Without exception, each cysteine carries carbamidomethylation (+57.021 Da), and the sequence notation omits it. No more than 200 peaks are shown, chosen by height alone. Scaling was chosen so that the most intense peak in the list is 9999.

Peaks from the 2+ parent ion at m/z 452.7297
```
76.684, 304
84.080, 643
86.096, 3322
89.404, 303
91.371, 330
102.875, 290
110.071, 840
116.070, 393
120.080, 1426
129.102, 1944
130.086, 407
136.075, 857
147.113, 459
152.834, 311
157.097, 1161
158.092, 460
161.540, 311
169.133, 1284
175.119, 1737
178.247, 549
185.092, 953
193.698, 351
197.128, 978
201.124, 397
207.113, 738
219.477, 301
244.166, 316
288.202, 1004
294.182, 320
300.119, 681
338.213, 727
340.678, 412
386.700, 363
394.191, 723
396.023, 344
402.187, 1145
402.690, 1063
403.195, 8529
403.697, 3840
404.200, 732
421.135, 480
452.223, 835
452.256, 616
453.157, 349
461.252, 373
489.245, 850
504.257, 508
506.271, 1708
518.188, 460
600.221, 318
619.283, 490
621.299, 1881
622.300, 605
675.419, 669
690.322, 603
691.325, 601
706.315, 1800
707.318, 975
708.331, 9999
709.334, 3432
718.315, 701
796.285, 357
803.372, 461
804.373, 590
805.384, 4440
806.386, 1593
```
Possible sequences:
1) VPSDW[Dioxidation]IR (prob. 0.90)
Calculated mass: 903.4450 Da
Bonds covered: 6 of 6
Protein: DNA mismatch repair protein MutS (mutS, A0AAD1BGT8)
Protein's organism: Prevotella intermedia
Observed mass: 903.445 Da
Order taken from the database: none
Labelled peaks: y1 at 175.119, y2 at 288.202, y3 at 506.271, y4 at 621.299, y5 at 708.331, y6 at 805.384, y6^2 at 403.195, b2 at 197.128, y1-17 at 158.092, y3-17 at 489.245, y5-18 at 690.322, y6-18^2 at 394.191, a2 at 169.133, int(PS-28) at 157.097, int(PS) at 185.092, int(PSD) at 300.119, int(SDW[Dioxidation]) at 421.135, int(PSDW[Dioxidation]) at 518.188, imm. L/I at 86.096, y6^2 isotope at 403.697, y6^2 2nd isotope at 404.200, y4 isotope at 622.300, y5 isotope at 709.334, y6 isotope at 806.386

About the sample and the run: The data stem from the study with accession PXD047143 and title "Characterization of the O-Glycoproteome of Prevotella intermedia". The sample derives from Prevotella intermedia ATCC 25611 = DSM 20706. The sample: strain: ATCC 25611. Cleaved with trypsin. The mass spectrometer used for acquisition was Orbitrap Fusion Lumos.